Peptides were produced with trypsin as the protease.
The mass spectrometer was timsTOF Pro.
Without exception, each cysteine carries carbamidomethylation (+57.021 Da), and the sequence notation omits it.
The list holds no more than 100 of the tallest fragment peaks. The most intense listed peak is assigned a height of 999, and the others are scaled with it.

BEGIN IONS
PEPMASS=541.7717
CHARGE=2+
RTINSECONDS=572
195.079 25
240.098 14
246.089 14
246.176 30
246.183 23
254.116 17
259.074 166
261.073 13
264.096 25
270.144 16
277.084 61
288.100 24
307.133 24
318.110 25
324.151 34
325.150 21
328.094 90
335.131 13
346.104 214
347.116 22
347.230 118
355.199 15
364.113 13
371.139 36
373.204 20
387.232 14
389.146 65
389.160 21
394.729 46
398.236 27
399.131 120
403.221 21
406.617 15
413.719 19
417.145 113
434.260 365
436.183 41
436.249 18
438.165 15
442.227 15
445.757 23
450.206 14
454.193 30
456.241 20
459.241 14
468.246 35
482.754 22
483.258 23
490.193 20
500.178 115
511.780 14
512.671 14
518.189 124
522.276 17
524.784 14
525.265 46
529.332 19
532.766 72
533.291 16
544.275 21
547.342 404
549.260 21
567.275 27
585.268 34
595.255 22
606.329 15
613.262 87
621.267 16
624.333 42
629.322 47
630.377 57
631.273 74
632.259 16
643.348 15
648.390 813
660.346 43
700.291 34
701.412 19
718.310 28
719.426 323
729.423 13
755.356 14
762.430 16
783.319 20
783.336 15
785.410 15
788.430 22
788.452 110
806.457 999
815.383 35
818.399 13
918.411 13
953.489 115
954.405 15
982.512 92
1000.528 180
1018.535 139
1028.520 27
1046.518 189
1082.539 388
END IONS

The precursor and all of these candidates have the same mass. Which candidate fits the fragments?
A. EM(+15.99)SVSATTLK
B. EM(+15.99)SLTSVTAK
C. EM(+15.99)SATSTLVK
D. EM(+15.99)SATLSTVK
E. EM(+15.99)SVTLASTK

The answer is D. Tally of matched b and y ions: 6 for A, 5 for B, 8 for C, 10 for D and 5 for E.

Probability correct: 99%
Peak labels: {"y_2": 246.18, "b_2-H2O": 259.07, "b_2": 277.08, "b_3-H2O": 346.10, "y_3": 347.23, "b_3": 364.11, "internal SATL": 373.20, "y_8-H2O 2+": 394.73, "b_4-H2O": 417.15, "y_4": 434.26, "y_9-H2O 2+": 468.25, "b_5-H2O": 518.19, "y_5-H2O": 529.33, "parent-H2O 2+": 532.77, "y_5": 547.34, "y_6-H2O": 630.38, "b_6-H2O": 631.27, "y_6": 648.39, "y_7-H2O": 701.41, "b_7-H2O": 718.31, "y_7": 719.43, "y_8-H2O": 788.45, "y_8": 806.46, "b_9-H2O": 918.41, "y_9": 953.49, "parent": 1082.54}